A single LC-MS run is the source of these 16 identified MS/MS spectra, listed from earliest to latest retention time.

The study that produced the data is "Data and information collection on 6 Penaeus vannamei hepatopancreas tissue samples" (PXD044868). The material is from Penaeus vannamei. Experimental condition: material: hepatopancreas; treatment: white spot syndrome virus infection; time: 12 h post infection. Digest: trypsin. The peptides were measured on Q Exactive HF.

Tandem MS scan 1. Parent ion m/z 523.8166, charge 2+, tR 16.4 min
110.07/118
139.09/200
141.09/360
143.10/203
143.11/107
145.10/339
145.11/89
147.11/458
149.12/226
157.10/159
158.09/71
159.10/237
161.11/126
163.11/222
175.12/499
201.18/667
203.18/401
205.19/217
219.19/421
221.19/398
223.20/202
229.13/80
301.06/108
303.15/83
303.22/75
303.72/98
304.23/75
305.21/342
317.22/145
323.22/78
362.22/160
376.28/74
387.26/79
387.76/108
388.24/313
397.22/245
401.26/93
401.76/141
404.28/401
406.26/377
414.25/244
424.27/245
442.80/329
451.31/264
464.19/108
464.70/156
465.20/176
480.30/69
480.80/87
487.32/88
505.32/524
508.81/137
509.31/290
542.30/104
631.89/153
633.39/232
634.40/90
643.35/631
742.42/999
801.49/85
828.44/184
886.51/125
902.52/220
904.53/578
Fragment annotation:
* 175.12 = y1
* 414.25 = y4
* 542.30 = y5
* 643.35 = y6
* 404.28 = b1
* 505.32 = b2
* 633.39 = b3
* 158.09 = y1-NH3
* 229.13 = y2-NH3
* 397.22 = y4-NH3
* 487.32 = b2-H2O
* 376.28 = a1
Rank 1: (itraq8)-VTQPAAR
Probability correct: 95%

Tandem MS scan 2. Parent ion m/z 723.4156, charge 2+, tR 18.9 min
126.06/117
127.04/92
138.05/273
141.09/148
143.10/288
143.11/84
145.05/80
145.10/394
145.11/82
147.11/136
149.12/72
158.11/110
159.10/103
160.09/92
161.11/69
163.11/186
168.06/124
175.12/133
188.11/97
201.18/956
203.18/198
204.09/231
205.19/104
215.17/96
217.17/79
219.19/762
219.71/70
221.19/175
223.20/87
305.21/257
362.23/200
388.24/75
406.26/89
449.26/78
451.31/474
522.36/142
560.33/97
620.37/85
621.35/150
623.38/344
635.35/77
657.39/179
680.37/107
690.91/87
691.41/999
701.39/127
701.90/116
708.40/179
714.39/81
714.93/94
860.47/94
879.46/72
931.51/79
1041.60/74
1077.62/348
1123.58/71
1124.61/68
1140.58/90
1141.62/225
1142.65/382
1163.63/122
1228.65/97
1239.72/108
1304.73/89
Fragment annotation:
* 451.31 = y1
* 522.36 = y2
* 362.23 = b1
* 449.26 = b2
* 621.35 = b4
* 860.47 = b7-CH4SO
* 931.51 = b8-CH4SO
* 691.41 = precursor-CH4SO++
* 305.21 = whole tag
Rank 1: (itraq8)-GSTAM(ox)GVAK(itraq8)
Probability correct: 90%

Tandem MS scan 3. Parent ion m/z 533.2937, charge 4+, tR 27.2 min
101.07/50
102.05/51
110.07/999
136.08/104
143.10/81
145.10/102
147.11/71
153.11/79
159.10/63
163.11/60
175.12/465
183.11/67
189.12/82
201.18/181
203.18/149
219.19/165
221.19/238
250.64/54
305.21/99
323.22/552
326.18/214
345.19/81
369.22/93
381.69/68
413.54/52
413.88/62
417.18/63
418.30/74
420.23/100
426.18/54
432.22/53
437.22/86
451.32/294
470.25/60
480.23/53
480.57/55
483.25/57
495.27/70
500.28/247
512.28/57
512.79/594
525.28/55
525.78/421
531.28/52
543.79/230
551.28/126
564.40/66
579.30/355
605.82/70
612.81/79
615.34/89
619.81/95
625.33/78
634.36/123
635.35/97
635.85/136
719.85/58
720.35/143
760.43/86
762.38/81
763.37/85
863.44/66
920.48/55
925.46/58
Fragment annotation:
* 451.32 = y1
* 564.40 = y2
* 418.30 = b1
* 635.35 = b3
* 551.28 = b7++
* 619.81 = b8++
* 413.54 = b8+++
* 437.22 = b9+++
* 719.85 = b10++
* 480.23 = b10+++
* 101.07 = imm. Q
* 102.05 = imm. E
* 110.07 = imm. H
* 305.21 = whole tag
* 413.88 = b8+++ M+1
* 480.57 = b10+++ M+1
Rank 1: (itraq8)-LC(cam)GIHTDHAEQIK(itraq8)
Probability correct: 98%

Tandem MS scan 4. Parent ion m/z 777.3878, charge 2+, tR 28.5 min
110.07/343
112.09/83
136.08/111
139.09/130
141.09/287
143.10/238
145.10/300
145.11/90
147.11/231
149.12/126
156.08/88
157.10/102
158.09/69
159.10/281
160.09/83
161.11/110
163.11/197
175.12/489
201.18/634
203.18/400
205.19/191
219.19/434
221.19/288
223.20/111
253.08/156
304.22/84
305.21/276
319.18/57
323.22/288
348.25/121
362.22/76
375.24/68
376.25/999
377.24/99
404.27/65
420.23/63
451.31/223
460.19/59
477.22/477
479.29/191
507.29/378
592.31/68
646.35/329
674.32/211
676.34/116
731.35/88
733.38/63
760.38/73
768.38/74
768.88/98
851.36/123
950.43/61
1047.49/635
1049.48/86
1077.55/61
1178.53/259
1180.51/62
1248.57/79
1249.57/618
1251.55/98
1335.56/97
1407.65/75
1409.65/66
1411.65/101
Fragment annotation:
* 175.12 = y1
* 477.22 = y4
* 851.36 = y8
* 950.43 = y9
* 1047.49 = y10
* 1178.53 = y11
* 376.25 = b1
* 507.29 = b2
* 1077.55 = b8
* 158.09 = y1-NH3
* 460.19 = y4-NH3
* 348.25 = a1
* 479.29 = a2
* 768.38 = precursor-H2O++
* 768.88 = precursor-NH3++
* 112.09 = imm. R-NH3
Rank 1: (itraq8)-AMPVGTTDNMGR
Probability correct: 99%

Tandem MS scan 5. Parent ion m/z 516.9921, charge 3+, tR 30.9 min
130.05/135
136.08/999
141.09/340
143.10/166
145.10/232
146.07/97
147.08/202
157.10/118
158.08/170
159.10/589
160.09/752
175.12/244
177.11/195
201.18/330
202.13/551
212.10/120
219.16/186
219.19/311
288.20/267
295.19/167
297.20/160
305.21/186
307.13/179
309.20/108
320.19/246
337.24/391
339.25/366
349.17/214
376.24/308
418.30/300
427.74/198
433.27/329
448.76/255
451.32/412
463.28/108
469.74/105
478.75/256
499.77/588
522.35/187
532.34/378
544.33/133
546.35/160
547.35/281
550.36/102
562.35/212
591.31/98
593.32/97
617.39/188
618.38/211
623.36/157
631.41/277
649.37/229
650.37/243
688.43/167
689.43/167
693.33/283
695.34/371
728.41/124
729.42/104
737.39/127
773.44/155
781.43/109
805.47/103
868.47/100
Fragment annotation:
* 451.32 = y1
* 522.35 = y2
* 805.47 = y5
* 433.27 = b1
* 532.34 = b2
* 631.41 = b3
Rank 1: (itraq8)-QVVLGPEAK(itraq8)
Probability correct: 90%

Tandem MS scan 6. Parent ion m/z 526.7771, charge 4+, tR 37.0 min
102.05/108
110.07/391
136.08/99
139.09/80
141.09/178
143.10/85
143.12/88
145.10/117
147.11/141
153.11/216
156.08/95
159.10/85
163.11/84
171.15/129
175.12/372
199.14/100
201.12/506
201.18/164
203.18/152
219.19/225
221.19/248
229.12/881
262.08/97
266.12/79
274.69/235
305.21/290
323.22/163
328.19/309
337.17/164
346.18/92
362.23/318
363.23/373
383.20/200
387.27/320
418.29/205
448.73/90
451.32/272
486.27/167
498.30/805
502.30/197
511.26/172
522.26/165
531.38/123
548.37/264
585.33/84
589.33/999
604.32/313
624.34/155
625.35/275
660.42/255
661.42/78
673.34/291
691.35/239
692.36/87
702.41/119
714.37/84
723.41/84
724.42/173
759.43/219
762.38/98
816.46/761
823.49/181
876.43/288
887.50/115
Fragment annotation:
* 175.12 = y1
* 486.27 = y4
* 585.33 = y5
* 714.37 = y6
* 448.73 = b5++
* 522.26 = b6++
* 102.05 = imm. E
* 110.07 = imm. H
Rank 1: (itraq8)-QDHPNFPHLEVPVDR
Probability correct: 90%

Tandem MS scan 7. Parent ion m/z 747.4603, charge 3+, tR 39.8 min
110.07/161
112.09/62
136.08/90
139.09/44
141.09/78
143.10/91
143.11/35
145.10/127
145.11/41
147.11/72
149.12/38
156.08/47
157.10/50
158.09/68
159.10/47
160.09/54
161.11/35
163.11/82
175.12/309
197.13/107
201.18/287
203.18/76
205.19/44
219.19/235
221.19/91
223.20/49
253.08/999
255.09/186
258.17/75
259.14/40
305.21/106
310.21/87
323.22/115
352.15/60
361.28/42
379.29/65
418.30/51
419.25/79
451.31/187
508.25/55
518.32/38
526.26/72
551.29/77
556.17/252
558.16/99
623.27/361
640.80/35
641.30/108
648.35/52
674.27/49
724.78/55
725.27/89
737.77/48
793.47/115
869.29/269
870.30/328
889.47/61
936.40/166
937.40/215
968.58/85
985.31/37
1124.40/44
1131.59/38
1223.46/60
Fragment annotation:
* 451.31 = y1
* 419.25 = b1
* 518.32 = b2
* 889.47 = b6
* 1131.59 = b8
Rank 1: (itraq8)-NVNEGALEILK(itraq8)K(itraq8)
Probability correct: 90%

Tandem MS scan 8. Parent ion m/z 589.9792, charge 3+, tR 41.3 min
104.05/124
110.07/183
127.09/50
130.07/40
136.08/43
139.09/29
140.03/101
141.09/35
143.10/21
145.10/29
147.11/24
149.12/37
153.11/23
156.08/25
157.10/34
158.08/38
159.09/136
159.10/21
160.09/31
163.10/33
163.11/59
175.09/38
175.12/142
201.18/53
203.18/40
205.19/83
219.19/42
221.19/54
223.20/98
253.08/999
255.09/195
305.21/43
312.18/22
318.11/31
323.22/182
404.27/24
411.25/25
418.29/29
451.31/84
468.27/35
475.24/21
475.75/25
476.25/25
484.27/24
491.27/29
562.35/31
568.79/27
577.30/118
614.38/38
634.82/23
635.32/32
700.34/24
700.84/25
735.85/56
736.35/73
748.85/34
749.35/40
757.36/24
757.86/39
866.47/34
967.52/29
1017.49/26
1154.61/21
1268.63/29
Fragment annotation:
* 451.31 = y1
* 614.38 = y2
* 866.47 = y4
* 577.30 = y6++
* 468.27 = b1
* 1017.49 = b5
* 568.79 = y6-NH3++
* 110.07 = imm. H
* 136.08 = imm. Y
* 159.09 = imm. W
Rank 1: (itraq8)-YFTWDHYK(itraq8)
Probability correct: 99%

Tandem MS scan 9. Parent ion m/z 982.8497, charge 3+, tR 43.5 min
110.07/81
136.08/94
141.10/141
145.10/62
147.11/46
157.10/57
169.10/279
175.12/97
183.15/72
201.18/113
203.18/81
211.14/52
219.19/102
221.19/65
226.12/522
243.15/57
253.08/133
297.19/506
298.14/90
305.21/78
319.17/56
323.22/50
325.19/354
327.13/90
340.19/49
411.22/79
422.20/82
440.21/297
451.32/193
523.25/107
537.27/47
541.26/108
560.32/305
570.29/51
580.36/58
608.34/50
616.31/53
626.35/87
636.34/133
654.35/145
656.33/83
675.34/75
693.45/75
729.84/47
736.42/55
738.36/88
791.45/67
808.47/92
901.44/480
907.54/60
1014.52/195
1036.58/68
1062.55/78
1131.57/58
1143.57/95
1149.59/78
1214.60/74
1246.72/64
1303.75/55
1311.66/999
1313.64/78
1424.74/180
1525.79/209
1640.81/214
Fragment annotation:
* 451.32 = y1
* 580.36 = y2
* 693.45 = y3
* 808.47 = y4
* 907.54 = y5
* 1036.58 = y6
* 1246.72 = y8
* 1303.75 = y9
* 736.42 = y11++
* 1131.57 = y18++
* 1062.55 = b7
* 1149.59 = b8
* 738.36 = b11++
* 791.45 = y4-NH3
* 729.84 = b11-NH3++
* 110.07 = imm. H
Rank 1: (itraq8)-GHSVTFESPDNPAGPIEVDLEK(itraq8)
Probability correct: 90%

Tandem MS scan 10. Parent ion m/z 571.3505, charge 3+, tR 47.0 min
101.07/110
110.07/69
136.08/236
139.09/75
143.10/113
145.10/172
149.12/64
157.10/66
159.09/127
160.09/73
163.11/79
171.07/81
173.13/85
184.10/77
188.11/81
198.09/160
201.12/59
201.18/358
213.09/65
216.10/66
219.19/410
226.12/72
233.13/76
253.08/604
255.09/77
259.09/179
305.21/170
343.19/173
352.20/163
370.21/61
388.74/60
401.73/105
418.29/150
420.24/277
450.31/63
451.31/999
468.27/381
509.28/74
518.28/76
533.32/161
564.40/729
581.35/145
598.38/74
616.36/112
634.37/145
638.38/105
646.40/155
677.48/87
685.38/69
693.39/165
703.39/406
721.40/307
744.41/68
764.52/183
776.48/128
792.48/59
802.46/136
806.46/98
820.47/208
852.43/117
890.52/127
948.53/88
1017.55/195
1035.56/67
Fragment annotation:
* 451.31 = y1
* 564.40 = y2
* 677.48 = y3
* 764.52 = y4
* 420.24 = b1
* 533.32 = b2
* 634.37 = b3
* 721.40 = b4
* 820.47 = b5
* 948.53 = b6
* 1035.56 = b7
* 581.35 = y8-H2O++
* 616.36 = b3-H2O
* 703.39 = b4-H2O
* 802.46 = b5-H2O
* 1017.55 = b7-H2O
* 173.13 = SL-CO internal
* 198.09 = QS-H2O internal
* 201.12 = SL internal
* 216.10 = QS internal
* 101.07 = imm. Q
Rank 1: (itraq8)-DLTSVQSLLK(itraq8)
Probability correct: 99%

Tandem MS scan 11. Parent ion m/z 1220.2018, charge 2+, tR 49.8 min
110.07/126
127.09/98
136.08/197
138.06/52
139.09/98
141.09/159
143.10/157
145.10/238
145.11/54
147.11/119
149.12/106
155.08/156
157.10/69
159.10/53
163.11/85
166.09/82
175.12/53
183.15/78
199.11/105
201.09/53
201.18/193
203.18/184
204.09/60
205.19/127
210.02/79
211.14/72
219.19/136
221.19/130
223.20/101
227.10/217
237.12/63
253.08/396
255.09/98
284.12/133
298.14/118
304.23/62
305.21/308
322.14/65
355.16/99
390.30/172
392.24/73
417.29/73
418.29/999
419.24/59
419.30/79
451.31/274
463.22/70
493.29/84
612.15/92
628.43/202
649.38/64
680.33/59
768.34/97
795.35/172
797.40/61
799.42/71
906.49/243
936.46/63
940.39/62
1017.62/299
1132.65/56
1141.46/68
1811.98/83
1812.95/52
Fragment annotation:
* 451.31 = y1
* 1017.62 = y6
* 1132.65 = y7
* 1811.98 = y14
* 906.49 = y14++
* 418.29 = b1
* 628.43 = b3
* 390.30 = a1
* 298.14 = PAE internal
Rank 1: (itraq8)-IPLPPAELGDDPEVQLK(itraq8)
Probability correct: 90%

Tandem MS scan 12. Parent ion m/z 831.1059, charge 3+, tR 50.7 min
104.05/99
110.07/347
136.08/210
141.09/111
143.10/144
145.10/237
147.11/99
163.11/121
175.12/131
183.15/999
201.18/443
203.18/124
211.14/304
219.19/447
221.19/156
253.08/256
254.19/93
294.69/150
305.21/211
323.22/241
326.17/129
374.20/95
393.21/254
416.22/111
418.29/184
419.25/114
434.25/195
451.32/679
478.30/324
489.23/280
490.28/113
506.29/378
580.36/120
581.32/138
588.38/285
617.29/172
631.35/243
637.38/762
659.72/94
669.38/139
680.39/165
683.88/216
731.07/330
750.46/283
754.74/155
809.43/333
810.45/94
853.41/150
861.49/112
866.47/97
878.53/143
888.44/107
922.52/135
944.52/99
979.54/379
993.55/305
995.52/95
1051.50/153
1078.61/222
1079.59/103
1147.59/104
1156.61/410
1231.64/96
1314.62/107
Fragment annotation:
* 451.32 = y1
* 588.38 = y2
* 294.69 = y2++
* 866.47 = y4
* 995.52 = y5
* 1314.62 = y8
* 434.25 = b1
* 581.32 = b2
* 680.39 = b3
* 809.43 = b4
* 922.52 = b5
* 979.54 = b6
* 1078.61 = b7
* 104.05 = imm. M
* 110.07 = imm. H
* 136.08 = imm. Y
Rank 1: (itraq8)-EFVEIGVVTSMEYDHK(itraq8)
Probability correct: 99%

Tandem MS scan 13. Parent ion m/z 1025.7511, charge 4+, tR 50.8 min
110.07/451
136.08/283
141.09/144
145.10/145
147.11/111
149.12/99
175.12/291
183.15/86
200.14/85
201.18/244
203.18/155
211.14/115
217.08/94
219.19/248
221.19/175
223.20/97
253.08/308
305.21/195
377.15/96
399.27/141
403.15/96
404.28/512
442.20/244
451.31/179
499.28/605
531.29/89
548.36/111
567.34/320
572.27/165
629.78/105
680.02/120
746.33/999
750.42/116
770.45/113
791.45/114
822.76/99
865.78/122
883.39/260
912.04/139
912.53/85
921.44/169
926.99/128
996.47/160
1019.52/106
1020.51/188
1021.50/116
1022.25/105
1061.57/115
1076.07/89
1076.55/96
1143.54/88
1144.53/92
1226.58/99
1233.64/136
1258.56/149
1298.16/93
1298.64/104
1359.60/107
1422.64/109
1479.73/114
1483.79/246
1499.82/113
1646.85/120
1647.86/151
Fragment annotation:
* 175.12 = y1
* 746.33 = y6
* 883.39 = y7
* 442.20 = y7++
* 996.47 = y8
* 1143.54 = y9
* 572.27 = y9++
* 1061.57 = b6
* 531.29 = b6++
* 926.99 = b10++
* 1019.52 = b12++
* 680.02 = b12+++
* 1076.07 = b13++
* 1233.64 = b16++
* 822.76 = b16+++
* 1298.16 = b17++
* 865.78 = b17+++
* 1021.50 = precursor-NH3++++
* 110.07 = imm. H
Rank 1: (itraq8)-RWEVADEDK(itraq8)DNALSLDEFTNFLHPEESER
Probability correct: 90%

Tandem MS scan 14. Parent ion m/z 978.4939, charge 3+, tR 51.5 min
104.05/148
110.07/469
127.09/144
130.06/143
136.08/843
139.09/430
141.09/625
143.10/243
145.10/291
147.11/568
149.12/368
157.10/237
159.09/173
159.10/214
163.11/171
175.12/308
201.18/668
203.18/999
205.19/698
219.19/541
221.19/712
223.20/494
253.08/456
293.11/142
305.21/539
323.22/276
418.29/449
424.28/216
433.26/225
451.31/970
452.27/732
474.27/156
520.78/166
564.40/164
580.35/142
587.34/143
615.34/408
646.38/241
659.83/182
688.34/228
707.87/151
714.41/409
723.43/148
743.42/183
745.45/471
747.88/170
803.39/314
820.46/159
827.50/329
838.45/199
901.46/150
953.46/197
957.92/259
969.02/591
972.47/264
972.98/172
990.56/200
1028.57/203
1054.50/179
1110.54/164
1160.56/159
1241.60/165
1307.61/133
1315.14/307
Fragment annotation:
* 451.31 = y1
* 580.35 = y2
* 743.42 = y3
* 1028.57 = y5
* 707.87 = y8++
* 972.47 = y13++
* 1110.54 = y15++
* 1241.60 = y17++
* 615.34 = b2
* 714.41 = b3
* 827.50 = b4
* 990.56 = b5
* 953.46 = b13++
* 424.28 = a1
* 587.34 = a2
* 136.08 = imm. Y
* 159.09 = imm. W
Rank 1: (itraq8)-FYVLYPTSEDRDDWVYEK(itraq8)
Probability correct: 99%

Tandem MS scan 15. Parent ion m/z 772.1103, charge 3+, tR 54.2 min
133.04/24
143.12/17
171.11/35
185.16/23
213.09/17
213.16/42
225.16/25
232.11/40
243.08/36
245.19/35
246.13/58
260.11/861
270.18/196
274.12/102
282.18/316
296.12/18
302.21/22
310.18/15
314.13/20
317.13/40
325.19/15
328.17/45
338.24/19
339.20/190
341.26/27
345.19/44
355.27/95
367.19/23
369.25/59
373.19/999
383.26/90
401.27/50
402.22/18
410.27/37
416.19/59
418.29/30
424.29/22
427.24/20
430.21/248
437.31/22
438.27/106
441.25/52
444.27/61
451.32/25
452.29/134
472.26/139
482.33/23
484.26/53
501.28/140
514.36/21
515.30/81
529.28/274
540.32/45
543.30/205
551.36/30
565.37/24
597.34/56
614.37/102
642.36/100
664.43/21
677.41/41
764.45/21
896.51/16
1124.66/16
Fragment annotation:
* 451.32 = y1
* 677.41 = y3
* 764.45 = y4
* 418.29 = b1
* 565.37 = b2
* 664.43 = b3
* 1124.66 = b7
* 896.51 = b5-H2O
Rank 1: (itraq8)-LFVYSPIPDTLSPEK(itraq8)
Probability correct: 90%

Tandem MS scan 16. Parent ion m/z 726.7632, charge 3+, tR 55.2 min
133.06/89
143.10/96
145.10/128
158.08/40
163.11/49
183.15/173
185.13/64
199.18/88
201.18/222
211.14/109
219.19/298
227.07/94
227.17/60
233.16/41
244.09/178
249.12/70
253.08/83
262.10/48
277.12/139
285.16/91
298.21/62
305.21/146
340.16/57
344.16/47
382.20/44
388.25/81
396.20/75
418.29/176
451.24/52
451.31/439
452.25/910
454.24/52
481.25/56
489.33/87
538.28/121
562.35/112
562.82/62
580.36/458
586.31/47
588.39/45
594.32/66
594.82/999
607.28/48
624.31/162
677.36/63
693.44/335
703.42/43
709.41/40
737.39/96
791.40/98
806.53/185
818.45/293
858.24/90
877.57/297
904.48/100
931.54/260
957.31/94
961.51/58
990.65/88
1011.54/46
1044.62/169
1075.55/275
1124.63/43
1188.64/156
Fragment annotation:
* 451.31 = y1
* 580.36 = y2
* 693.44 = y3
* 806.53 = y4
* 877.57 = y5
* 990.65 = y6
* 452.25 = b1
* 677.36 = b3
* 791.40 = b4
* 904.48 = b5
* 961.51 = b6
* 1075.55 = b7
* 1188.64 = b8
* 562.35 = y2-H2O
* 1011.54 = b7-CH4SO
* 1124.63 = b8-CH4SO
* 285.16 = NLG internal
* 298.21 = LIA internal
* 340.16 = PQN internal
* 624.31 = PQNLGN internal
* 305.21 = whole tag
Rank 1: (itraq8)-M(ox)PQNLGNLIALIEK(itraq8)
Probability correct: 99%